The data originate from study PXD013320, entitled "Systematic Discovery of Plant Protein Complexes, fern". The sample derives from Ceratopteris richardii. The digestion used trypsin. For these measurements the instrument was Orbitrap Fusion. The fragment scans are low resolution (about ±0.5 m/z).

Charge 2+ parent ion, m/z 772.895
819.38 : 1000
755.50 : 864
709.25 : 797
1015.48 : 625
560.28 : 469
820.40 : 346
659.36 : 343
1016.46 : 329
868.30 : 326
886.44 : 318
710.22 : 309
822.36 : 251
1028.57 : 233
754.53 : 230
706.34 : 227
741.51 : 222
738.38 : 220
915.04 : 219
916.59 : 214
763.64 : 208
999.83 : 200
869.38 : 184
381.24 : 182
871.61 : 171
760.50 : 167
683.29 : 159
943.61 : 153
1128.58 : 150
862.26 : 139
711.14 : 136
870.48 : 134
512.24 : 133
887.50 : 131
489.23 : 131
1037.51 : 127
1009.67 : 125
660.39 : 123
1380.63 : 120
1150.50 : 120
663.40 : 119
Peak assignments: b_5-H2O 512.24, y_5 560.28, y_6 659.36, y_6 isotope 660.39, b_8-H2O 868.30, y_8 886.44, y_8 isotope 887.50, y_9 1015.48, y_9 isotope 1016.46, y_10 1128.58, b_13-H2O 1380.63
Best match: EGTEIENLVNALDK [90%]
Matched intensity: 29%; Cleavages seen: 5 of 13; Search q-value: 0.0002; Protein match: Methenyltetrahydrofolate synthase domain-containing protein (KP509_27G024200, A0A8T2RH67); Position in protein: 447-460; Precursor neutral mass: 1543.775 Da; Residues the ladder does not order: E1-E4, N7-L8, N10-K14